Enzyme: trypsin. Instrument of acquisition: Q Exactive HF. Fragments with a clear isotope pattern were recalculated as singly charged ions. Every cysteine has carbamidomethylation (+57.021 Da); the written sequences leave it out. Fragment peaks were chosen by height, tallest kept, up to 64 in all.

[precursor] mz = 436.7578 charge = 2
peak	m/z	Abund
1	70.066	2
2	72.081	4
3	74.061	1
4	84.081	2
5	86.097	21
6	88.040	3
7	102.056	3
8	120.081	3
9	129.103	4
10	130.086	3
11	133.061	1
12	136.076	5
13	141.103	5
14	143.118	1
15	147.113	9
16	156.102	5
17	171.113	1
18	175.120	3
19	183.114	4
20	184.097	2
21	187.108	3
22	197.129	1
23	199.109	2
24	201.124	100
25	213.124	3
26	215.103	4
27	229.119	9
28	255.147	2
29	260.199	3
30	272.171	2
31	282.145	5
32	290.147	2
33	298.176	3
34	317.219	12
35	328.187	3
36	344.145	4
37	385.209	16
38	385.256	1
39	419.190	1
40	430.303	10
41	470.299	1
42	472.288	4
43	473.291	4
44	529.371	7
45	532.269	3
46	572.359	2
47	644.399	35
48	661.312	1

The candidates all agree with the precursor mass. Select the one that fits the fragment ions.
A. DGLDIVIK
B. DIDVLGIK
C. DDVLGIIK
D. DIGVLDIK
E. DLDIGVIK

Candidate B. Matched fragment ions of the b and y series: 2 for A, 8 for B, 3 for C, 5 for D and 6 for E.

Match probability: 0.99
Peak annotations: 147.113 (y1 +K), 260.199 (y2 +I), 317.219 (y3 +G), 430.303 (y4 +L), 529.371 (y5 +V), 644.399 (y6 +D), 229.119 (b2 +DI), 344.145 (b3 +D), 129.103 (y1-H2O), 130.086 (y1-NH3), 88.040 (a1), 201.124 (a2), 143.118 (internal LG-CO), 171.113 (internal LG), 187.108 (internal DV-CO), 215.103 (internal DV), 328.187 (internal IDV), 385.209 (internal DVLG), 72.081 (immonium V), 84.081 (immonium K-NH3), 86.097 (immonium L/I)